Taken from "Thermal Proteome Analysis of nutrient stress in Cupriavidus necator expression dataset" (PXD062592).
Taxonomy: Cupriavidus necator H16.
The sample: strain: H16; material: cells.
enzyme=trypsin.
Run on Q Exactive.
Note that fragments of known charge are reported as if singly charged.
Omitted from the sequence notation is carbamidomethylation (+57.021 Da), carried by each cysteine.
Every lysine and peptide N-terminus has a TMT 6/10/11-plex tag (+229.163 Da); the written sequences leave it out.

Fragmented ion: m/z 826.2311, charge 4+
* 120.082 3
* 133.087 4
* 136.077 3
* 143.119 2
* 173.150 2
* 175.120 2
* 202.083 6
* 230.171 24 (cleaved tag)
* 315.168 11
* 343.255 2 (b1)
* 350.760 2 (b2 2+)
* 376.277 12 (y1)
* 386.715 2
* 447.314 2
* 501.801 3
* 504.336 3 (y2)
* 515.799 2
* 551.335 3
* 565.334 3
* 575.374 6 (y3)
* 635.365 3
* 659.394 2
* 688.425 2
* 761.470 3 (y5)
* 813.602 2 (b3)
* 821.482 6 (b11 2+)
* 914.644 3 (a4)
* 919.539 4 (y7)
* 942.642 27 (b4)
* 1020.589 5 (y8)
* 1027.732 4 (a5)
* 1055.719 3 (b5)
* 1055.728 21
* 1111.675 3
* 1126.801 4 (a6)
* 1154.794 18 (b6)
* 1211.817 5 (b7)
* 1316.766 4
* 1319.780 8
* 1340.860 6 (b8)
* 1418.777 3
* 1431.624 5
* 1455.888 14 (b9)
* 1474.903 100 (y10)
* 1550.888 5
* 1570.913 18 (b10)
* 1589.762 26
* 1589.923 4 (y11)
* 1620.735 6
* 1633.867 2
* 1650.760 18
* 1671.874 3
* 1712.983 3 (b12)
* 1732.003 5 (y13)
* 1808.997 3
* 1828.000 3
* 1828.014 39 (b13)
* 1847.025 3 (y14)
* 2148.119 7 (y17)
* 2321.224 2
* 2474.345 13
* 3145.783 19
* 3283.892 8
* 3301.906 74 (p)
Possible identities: {"IKLELVGEDDAADPKTGTSVAQK": 0.99}
Mods: only the fixed ones
Chemical formula: C134[13C]16H253N31[15N]4O46
Calculated monoisotopic mass: 3300.8952 Da
Precursor mass error: +0.0 ppm
Matched intensity: 66%
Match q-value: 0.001
Protein match: ABC-type transporter, periplasmic component: HAAT family (livK2, Q0K7B6)